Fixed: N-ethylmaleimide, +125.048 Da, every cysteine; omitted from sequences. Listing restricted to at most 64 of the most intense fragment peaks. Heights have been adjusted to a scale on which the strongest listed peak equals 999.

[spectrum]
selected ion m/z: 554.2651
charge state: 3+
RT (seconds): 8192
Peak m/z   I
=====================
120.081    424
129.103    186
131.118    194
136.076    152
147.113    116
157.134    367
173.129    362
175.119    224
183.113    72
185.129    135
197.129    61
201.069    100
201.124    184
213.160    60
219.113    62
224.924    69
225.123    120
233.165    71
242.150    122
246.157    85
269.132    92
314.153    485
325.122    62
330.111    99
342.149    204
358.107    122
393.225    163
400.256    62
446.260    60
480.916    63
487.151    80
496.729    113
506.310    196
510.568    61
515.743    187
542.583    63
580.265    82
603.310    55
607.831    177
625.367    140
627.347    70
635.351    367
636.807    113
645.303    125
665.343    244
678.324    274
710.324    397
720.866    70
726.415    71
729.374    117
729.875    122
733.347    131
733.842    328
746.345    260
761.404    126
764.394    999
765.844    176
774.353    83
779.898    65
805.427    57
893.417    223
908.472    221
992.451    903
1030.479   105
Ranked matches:
#1 LQM[Oxidation]LEHFTECIR (99%)
Chemical formula: C72H113N19O22S2; Theoretical neutral mass: 1659.7749 Da; Explained intensity: 30%; Cleavages seen: 9 of 11
Fragment matches: 120.081 = immonium F, 175.119 = y1, 225.123 = b2-NH3, 242.150 = b2, 314.153 = y4-H2O^2+, 515.743 = y7^2+, 580.265 = y8^2+, 636.807 = y9^2+, 645.303 = y4, 678.324 = y10-CH4SO^2+, 710.324 = y10^2+, 746.345 = y5, 765.844 = y11-NH3^2+, 774.353 = y11^2+, 893.417 = y6, 1030.479 = y7
Apparently also in the isolation window: ICEELFAR (2+, m/z 553.27): 246.157 = y2, 342.149 = b2, 393.225 = y3, 506.310 = y4, 635.351 = y5, 764.394 = y6, 992.451 = y7

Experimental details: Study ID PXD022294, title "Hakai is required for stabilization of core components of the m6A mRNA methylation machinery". Organism(s): Drosophila melanogaster. Experimental condition: strain: S2R+; material: cells; genotype: control knockdown (lacZ dsRNA). Enzyme: trypsin. The fragmentation method was HCD, and the measurements were made on Q Exactive Plus.